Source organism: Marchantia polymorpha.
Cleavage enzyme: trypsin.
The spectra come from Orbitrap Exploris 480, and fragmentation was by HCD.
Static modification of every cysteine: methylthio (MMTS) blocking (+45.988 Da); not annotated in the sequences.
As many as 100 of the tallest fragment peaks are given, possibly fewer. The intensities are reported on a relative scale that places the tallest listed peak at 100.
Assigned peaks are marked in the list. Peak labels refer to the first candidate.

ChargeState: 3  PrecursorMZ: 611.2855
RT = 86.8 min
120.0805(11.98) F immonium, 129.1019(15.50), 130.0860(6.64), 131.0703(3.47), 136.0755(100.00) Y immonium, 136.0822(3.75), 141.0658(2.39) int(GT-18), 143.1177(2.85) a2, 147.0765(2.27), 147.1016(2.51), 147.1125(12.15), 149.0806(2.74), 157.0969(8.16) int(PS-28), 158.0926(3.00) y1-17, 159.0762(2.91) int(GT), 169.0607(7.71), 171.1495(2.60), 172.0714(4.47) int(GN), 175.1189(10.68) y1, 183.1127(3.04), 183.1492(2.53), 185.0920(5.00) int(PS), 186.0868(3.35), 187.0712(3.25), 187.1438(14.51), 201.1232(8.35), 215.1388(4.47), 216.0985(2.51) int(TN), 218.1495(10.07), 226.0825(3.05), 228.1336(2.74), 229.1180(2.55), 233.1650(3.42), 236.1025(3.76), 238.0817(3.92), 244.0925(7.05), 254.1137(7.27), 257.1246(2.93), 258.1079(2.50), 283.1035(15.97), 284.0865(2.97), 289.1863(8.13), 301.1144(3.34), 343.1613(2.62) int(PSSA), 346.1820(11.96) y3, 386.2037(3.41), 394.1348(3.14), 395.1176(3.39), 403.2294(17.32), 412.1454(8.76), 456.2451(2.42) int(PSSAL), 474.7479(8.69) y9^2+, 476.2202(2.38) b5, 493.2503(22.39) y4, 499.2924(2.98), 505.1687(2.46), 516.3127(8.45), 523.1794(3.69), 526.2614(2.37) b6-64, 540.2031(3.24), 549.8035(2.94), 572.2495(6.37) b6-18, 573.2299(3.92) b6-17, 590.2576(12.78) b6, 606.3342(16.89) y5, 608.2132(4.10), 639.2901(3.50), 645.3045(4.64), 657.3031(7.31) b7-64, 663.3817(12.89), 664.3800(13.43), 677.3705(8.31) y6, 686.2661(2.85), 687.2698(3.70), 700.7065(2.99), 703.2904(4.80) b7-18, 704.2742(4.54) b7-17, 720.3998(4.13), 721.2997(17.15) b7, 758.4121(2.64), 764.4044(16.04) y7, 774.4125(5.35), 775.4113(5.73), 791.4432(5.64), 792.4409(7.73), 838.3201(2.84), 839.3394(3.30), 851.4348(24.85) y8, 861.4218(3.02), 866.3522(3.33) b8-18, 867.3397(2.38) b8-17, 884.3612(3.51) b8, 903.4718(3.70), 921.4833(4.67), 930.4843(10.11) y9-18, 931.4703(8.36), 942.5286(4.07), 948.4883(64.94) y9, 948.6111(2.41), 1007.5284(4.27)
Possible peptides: {"LGM(+15.99)GTNMYPSSALFGNR": "99%"}
Formula: C78H122N22O25S2
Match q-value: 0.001
Order not fixed by the main ion series: L1-T5, G15-N16